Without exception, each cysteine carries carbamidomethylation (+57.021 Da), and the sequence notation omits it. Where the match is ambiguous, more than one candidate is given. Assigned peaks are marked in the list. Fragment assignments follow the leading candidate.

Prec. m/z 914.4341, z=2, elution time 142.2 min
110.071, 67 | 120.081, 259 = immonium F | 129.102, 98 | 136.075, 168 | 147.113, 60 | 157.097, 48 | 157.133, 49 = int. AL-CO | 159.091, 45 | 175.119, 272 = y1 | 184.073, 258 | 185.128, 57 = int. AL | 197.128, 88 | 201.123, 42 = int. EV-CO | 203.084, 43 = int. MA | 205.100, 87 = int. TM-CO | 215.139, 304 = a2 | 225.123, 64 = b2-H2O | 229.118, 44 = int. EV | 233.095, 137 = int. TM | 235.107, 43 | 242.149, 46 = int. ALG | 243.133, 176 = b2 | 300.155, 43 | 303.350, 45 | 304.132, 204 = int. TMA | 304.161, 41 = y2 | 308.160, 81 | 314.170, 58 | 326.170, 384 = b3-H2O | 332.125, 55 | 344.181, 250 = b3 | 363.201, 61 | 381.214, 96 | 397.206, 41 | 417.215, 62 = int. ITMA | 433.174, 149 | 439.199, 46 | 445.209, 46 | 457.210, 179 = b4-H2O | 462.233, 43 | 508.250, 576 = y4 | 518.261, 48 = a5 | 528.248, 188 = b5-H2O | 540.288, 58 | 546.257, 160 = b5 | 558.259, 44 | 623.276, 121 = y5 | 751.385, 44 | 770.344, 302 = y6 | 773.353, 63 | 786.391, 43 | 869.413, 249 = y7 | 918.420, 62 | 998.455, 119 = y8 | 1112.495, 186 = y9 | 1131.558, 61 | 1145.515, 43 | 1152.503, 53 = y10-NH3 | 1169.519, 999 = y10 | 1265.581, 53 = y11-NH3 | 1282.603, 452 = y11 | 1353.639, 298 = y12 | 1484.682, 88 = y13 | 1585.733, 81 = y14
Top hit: EITMALGNEVFDGFER, 99%
Calculated monoisotopic mass: 1826.8509 Da
Mass error: +1.5 ppm
Intensity explained: 76%
Cleavages seen: 13 of 15
Measured neutral mass: 1826.854 Da

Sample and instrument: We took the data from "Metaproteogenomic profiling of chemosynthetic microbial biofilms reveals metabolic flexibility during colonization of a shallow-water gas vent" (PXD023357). Sample details: organism: microbial mat metagenome (Epsilon- and Gammaproteobacteria); material: filamentous microbial biofilm; setting: shallow-water marine gas vent, about 3 m depth; extract: total protein, Laemmli buffer and urea, in-gel trypsin digest; method: label-free nanoLC-MS/MS, C18, Q Exactive HF, data-dependent acquisition. The digestion used trypsin.